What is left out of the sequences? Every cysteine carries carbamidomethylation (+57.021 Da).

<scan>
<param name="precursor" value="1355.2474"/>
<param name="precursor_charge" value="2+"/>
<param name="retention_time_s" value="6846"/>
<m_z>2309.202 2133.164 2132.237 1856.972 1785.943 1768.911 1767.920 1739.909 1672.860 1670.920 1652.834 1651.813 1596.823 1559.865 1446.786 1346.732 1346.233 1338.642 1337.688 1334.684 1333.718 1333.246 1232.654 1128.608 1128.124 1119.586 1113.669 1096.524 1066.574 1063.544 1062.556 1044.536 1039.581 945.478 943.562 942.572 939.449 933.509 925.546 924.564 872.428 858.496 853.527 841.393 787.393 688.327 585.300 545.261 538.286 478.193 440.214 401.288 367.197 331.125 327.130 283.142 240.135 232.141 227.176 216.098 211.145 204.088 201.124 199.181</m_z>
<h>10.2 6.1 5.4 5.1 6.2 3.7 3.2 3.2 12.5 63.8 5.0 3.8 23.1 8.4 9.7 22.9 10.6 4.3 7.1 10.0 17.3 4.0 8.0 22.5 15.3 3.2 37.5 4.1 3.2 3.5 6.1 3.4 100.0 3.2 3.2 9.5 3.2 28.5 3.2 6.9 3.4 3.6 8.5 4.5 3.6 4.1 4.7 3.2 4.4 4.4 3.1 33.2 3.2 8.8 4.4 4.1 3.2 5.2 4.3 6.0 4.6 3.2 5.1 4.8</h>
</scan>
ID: IIIDRLEAN(+0.98)GGTNIDAALGTAIDLIR
ID confidence: 0.90
Formula: C117H201N33O40; Calculated monoisotopic mass: 2708.4709 Da; Mass error: +3.5 ppm; Bonds covered: 8 of 25; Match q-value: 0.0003; Order taken from the database: I3-D4, R5-E7, G10-D15, A16-L18, G19-D23, L24-R26
Annotation: 401.288 (y3 +LIR) | 858.496 (y8) | 1113.669 (y11 +AAL) | 1670.920 (y17) | 1785.943 (y18 +N(+0.98)) | 1856.972 (y19 +A) | 1128.124 (y22++ +RLE) | 227.176 (b2 +II) | 853.527 (b7) | 924.564 (b8 +A) | 1039.581 (b9 +N(+0.98)) | 1596.823 (b15) | 2309.202 (b23) | 1767.920 (y18-H2O) | 1768.911 (y18-NH3) | 1119.586 (y22-NH3++) | 199.181 (a2) | 1346.233 (precursor-H2O++) | 1346.732 (precursor-NH3++) | 216.098 (internal-TN) | 331.125 (internal-N(+0.98)GGT)

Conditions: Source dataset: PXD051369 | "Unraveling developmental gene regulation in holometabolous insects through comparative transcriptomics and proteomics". organism=Bombyx mori. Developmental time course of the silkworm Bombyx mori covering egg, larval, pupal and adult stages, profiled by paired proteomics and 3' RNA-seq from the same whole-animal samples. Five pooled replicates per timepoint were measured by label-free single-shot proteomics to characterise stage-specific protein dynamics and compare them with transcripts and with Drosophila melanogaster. Conditions of this sample: material: whole animal; time: pupa, day 3 post-pupation; stage: pupa. The digestion used trypsin. The instrument in this experiment was Orbitrap Exploris 480; ions were fragmented by HCD.